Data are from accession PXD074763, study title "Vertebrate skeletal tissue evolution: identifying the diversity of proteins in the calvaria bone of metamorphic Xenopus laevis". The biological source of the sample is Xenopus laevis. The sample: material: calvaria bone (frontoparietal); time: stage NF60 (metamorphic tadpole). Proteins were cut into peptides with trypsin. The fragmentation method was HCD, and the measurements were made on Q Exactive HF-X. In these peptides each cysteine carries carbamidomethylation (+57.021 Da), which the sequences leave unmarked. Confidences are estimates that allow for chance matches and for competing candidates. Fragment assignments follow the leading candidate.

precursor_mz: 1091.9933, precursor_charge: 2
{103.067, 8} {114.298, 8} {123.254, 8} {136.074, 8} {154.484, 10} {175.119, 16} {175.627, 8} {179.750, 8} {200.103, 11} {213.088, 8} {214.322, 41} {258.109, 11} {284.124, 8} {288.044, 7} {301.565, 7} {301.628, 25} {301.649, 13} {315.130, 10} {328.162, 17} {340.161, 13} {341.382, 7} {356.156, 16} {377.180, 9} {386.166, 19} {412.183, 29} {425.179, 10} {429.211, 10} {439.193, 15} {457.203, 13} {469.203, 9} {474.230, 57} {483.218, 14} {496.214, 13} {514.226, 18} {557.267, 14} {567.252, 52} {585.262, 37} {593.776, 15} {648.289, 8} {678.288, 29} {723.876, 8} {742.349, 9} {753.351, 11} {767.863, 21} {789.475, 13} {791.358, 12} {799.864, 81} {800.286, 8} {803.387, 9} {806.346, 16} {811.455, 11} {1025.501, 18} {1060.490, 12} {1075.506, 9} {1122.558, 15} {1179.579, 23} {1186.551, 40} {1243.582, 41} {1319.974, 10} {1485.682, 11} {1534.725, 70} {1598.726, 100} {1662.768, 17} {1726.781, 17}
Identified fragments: 175.12 is y1 +R, 474.23 is y4 +P(+15.99)GE, 678.29 is y6 +GM(+15.99), 806.35 is y7 +Q, 1186.55 is y11, 1243.58 is y12 +G, 1485.68 is y15 +GGQ, 1598.73 is y16 +P(+15.99), 799.86 is y16++, 1726.78 is y18 +GA, 258.11 is b3 +GEA, 315.13 is b4 +G, 386.17 is b5 +A, 457.20 is b6 +A, 514.23 is b7 +G, 585.26 is b8 +A, 742.35 is y7-CH4SO, 1025.50 is y10-CH4SO, 1122.56 is y11-CH4SO, 1179.58 is y12-CH4SO, 1534.73 is y16-CH4SO, 767.86 is y16-CH4SO++, 791.36 is y16-NH3++, 439.19 is b6-H2O, 496.21 is b7-H2O, 567.25 is b8-H2O, 429.21 is a6, 557.27 is a8, 200.10 is internal AGA, 340.16 is internal GQGP, 356.16 is internal P(+15.99)GGQ
Proposed peptide: GEAGAAGAP(+15.99)GGQGPP(+15.99)GLQGM(+15.99)P(+15.99)GER (leaning)